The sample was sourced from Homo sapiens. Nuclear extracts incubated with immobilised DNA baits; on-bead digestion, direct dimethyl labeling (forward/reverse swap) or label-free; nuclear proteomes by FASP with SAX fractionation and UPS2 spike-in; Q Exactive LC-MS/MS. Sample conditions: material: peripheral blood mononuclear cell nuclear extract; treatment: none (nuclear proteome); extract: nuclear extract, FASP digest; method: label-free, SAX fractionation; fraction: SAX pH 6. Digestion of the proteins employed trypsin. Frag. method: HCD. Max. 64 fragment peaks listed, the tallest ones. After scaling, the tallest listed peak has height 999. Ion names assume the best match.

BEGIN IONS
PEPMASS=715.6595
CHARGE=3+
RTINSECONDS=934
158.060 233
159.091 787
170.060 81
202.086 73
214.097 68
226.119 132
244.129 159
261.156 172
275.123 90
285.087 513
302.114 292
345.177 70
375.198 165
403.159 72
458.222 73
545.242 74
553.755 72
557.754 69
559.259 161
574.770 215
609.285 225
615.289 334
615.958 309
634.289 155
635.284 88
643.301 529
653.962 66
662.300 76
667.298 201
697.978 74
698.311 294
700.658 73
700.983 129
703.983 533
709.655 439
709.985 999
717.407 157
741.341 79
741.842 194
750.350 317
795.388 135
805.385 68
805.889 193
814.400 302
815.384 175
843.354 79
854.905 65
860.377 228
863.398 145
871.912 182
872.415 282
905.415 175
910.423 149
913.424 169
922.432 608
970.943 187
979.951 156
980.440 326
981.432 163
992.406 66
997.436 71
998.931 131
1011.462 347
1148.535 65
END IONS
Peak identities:
| m/z | ion |
|---|---|
| 709.99 | p-NH3^3+ |
| 159.09 | imm(W) |
| 922.43 | y15^2+ |
| 643.30 | y10^2+ |
| 709.66 | p-H2O^3+ |
| 1011.46 | y8 |
| 615.29 | y15^3+ |
| 750.35 | y12^2+ |
| 814.40 | y13^2+ |
| 302.11 | b2 |
| 872.42 | y14^2+ M+1 |
| 860.38 | b7 |
| 574.77 | y9^2+ |
| 667.30 | y5 |
| 741.84 | y12-NH3^2+ |
| 805.89 | y13-NH3^2+ |
| 970.94 | y16-H2O^2+ |
| 871.91 | y14^2+ |
| 261.16 | y2 |
| 913.42 | y15-H2O^2+ |
| 375.20 | y3 |
| 244.13 | y2-NH3 |
| 979.95 | y16^2+ |
| 634.29 | y10-H2O^2+ |
| 910.42 | y7 |
| 863.40 | y14-NH3^2+ |
| 795.39 | y6 |
| 275.12 | int HH |
| 843.35 | b7-NH3 |
| 741.34 | y12-H2O^2+ |
| 458.22 | int N[+0.9840]KVD |
| 403.16 | b3 |
| 997.44 | b8 |
| 345.18 | int TN[+0.9840]K |
| 805.39 | y13-H2O^2+ |
| 1148.54 | y9 |
Top hit: WDTN[+0.9840]KVDHHTDKYENNK
Assignment confidence: confident, 99%
Modified residues: deamidation on N4
Formula: C92H133N27O33
Theoretical neutral mass: 2143.9559 Da
Intensity explained: 65%
Protein match: Coagulation factor XIII A chain (F13A1, P00488)
Protein positions: 58-74
Organism: Homo sapiens
Order not shown by the fragments: V6-D7, Y13-E14, N16-K17